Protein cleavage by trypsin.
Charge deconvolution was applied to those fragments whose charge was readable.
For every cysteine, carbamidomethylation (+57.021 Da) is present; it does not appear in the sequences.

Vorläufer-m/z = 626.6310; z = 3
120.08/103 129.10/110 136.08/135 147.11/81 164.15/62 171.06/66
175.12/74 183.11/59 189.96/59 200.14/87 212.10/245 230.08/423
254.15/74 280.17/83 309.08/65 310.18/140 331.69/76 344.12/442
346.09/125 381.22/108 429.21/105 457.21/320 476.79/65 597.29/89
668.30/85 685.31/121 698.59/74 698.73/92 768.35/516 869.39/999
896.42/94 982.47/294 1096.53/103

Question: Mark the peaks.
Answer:
y1 +K 147.11
y2 +Y 310.18
y6 768.35
y7 +T 869.39
y8 +L 982.47
y9 +N 1096.53
y10²⁺ +P 597.29
b2 +ND 230.08
b3 +N 344.12
b4 +I 457.21
b6 +LD 685.31
b8 +PN 896.42
y1-H2O 129.10
b6-NH3 668.30
a4 429.21
int. PN 212.10
int. DDD 346.09
immonium Y 136.08

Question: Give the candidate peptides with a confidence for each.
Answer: NDNILDPNLTDDDIYK
Confidence in the match: almost certain

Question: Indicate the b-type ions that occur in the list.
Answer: b2, b3, b4, b6 and b8.

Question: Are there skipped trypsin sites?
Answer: None.